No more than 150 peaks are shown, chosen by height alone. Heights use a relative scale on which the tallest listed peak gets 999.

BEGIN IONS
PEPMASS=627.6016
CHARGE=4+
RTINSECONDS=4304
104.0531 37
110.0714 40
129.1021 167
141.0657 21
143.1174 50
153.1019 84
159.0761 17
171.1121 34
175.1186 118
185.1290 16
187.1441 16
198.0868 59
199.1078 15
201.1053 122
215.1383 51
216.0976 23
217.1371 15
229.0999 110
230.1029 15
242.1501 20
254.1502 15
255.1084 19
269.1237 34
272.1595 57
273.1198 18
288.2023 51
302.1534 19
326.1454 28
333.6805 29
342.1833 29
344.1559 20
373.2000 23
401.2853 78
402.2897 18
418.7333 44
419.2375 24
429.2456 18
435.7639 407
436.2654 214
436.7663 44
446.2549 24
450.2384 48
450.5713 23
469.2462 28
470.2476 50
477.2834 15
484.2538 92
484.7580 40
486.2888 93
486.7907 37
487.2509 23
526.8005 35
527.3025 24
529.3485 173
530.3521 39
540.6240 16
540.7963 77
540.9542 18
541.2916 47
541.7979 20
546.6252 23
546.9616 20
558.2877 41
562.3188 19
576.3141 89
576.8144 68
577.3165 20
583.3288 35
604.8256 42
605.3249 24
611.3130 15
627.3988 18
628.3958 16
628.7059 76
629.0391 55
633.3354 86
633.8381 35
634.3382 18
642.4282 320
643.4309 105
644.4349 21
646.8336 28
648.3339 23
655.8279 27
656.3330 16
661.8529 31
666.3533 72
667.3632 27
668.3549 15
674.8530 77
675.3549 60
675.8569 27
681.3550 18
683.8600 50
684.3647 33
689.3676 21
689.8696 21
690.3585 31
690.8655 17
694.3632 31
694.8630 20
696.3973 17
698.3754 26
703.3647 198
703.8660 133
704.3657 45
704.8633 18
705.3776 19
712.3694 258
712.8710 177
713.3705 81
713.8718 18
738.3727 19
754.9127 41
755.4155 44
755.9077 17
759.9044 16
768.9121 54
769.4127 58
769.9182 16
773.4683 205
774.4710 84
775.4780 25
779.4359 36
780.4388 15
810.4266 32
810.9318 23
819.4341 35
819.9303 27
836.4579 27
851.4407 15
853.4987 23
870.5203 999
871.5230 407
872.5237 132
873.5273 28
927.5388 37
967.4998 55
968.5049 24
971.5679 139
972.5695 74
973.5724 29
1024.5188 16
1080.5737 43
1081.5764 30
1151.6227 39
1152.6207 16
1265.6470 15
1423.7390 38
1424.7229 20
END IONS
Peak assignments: 175.1186: y1 +R, 288.2023: y2 +I, 401.2853: y3 +L, 529.3485: y4 +Q, 642.4282: y5 +L, 773.4683: y6 +M, 870.5203: y7 +P, 435.7639: y7^2, 971.5679: y8 +T, 486.2888: y8^2, 666.3533: b6, 333.6805: b6^2, 779.4359: b7 +L, 836.4579: b8 +G, 418.7333: b8^2, 967.4998: b9 +M, 484.2538: b9^2, 540.7963: b10^2 +I, 1151.6227: b11 +A, 576.3141: b11^2, 604.8256: b12^2 +G, 633.3354: b13^2 +G, 683.8600: b14^2 +T, 1423.7390: b15 +G, 712.3694: b15^2, 768.9121: b16^2 +I, 819.4341: b17^2 +T, 546.6252: b17^3, 853.4987: y7-NH3, 477.2834: y8-H2O^2, 674.8530: b14-H2O^2, 703.3647: b15-H2O^2, 759.9044: b16-H2O^2, 810.4266: b17-H2O^2, 141.0657: int GT-H2O, 143.1174: int LG-CO, 159.0761: int GT, 171.1121: int LG, 185.1290: int LA, 187.1441: int TL-CO, 198.0868: int GGT-H2O, 199.1078: int TP, 201.1053: int PM-CO, 215.1383: int TL, 216.0976: int GGT, 229.0999: int PM, 242.1501: int LQ, 254.1502: int TGI-H2O, 272.1595: int TGI, 273.1198: int GGTG, 302.1534: int LGM, 342.1833: int PML, 583.3288: int PMLQL, 104.0531: imm M, 110.0714: imm H, 230.1029: int PM M+1, 402.2897: y3 M+1, 419.2375: b8^2 M+1, 436.2654: y7^2 M+1, 436.7663: y7^2 M+2, 484.7580: b9^2 M+1, 486.7907: y8^2 M+1, 530.3521: y4 M+1, 546.9616: b17^3 M+1, 576.8144: b11^2 M+1, 577.3165: b11^2 M+2, 605.3249: b12^2 M+1, 633.8381: b13^2 M+1, 634.3382: b13^2 M+2, 643.4309: y5 M+1, 644.4349: y5 M+2, 675.3549: b14-H2O^2 M+1, 675.8569: b14-H2O^2 M+2, 684.3647: b14^2 M+1, 703.8660: b15-H2O^2 M+1, 704.3657: b15-H2O^2 M+2, 704.8633: b15-H2O^2 M+3, 712.8710: b15^2 M+1, 713.3705: b15^2 M+2, 713.8718: b15^2 M+3, 769.4127: b16^2 M+1, 769.9182: b16^2 M+2, 774.4710: y6 M+1, 775.4780: y6 M+2, 780.4388: b7 M+1, 810.9318: b17-H2O^2 M+1, 819.9303: b17^2 M+1, 871.5230: y7 M+1, 872.5237: y7 M+2, 873.5273: y7 M+3, 968.5049: b9 M+1, 972.5695: y8 M+1, 973.5724: y8 M+2, 1152.6207: b11 M+1
Peptide matches:
- KTLADHLGMIAGGTGITPMLQLIR: 99%
Mods: none
Formula: C110H191N31O31S2
Theoretical neutral mass: 2506.3764 Da
Mass error: +0.4 ppm
Matched intensity: 81%
Backbone bonds with an ion: 18 of 23
Protein: NADH-cytochrome b5 reductase 2 (CYB5R2, Q6BCY4)
Position in protein: 144-167
Taxon: Homo sapiens
Precursor neutral mass: 2506.377 Da
Order not shown by the fragments: K1-H6

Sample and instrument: Species sampled: Homo sapiens. For digestion, trypsin was used. MS/MS fragmentation: HCD.